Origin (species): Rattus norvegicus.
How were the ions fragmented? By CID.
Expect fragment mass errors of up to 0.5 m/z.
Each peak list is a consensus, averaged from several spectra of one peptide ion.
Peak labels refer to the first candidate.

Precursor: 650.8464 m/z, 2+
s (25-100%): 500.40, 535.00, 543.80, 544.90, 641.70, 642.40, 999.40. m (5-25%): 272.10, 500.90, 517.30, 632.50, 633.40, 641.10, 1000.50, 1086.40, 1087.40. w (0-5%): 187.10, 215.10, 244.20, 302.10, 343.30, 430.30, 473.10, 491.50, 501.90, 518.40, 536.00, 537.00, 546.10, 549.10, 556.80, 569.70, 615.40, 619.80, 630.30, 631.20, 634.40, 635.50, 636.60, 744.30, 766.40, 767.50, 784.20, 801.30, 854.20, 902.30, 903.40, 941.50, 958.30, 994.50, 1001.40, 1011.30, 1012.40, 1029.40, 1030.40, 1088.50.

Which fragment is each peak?
272.10,y(2) +PR
343.30,y(3) +A
430.30,y(4) +S
517.30,y(5) +S
630.30,y(6) +I
801.30,y(8) +GN
902.30,y(9) +T
999.40,y(10) +P
1086.40,y(11) +S
543.80,y(11)++
215.10,b(2) +TL
302.10,b(3) +S
1029.40,b(11)
535.00,y(11)-H2O++
767.50,b(8)-NH3
1011.30,b(11)-H2O
187.10,a(2)
500.40,b(5) or y(10)++
641.70,precursor-H2O++
518.40,y(5) isotope
903.40,y(9) isotope
1000.50,y(10) isotope
1030.40,b(11) isotope
1087.40,y(11) isotope

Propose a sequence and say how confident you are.
1) TLSPTGNISSAPR [confident, 99%]